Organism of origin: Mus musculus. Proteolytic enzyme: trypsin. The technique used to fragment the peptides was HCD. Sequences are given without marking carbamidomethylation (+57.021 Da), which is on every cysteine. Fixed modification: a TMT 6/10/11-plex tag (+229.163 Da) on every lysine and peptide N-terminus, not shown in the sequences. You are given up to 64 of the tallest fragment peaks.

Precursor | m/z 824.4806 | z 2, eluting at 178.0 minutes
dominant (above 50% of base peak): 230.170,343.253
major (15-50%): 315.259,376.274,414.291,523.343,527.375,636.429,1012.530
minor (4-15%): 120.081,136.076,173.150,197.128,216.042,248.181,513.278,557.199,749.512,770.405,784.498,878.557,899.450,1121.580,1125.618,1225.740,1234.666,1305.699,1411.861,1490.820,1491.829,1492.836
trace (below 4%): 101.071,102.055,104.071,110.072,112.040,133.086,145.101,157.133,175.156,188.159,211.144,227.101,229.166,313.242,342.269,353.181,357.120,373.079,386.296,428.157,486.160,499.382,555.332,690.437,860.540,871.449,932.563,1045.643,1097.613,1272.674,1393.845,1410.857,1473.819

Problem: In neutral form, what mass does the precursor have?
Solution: 1646.947 Da. Working: subtract the proton mass 1.00728 from the m/z, then multiply by 2.

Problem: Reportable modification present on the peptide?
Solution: Yes, specifically phosphorylation on Y4.

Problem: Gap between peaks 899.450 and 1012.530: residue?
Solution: Gap: 113.080 | Match: leucine or isoleucine (L/I) | Residue mass: 113.084

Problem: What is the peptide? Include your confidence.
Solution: IAIY[Phospho]ELLFK
Estimated confidence: 99%

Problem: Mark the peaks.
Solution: [(376.274, "y1+"), (523.343, "y2+"), (636.429, "y3+"), (749.512, "y4+"), (878.557, "y5+"), (1121.580, "y6+"), (1234.666, "y7+"), (1305.699, "y8+"), (343.253, "b1+"), (414.291, "b2+"), (527.375, "b3+"), (770.405, "b4+"), (899.450, "b5+"), (1012.530, "b6+"), (1125.618, "b7+"), (1272.674, "b8+"), (860.540, "y5-H2O+"), (315.259, "a1+"), (386.296, "a2+"), (499.382, "a3+"), (871.449, "a5+"), (1097.613, "a7+"), (357.120, "IY[Phospho] internal"), (373.079, "Y[Phospho]E internal"), (428.157, "AIY[Phospho] internal"), (486.160, "IY[Phospho]E internal"), (557.199, "AIY[Phospho]E internal"), (102.055, "E immonium"), (120.081, "F immonium"), (136.076, "Y immonium"), (216.042, "Y(ph) immonium"), (230.170, "tag ion")]

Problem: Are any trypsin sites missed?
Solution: No site was missed.

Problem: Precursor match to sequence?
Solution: By calculation the m/z is 824.4800, which means an error of +0.7 ppm.

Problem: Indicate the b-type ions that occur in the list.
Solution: b1, b2, b3, b4, b5, b6, b7 and b8.

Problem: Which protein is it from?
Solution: Small ribosomal subunit protein eS10 (Rps10, P63325), residues 9 to 17; it is shared, with other genes numbering 1.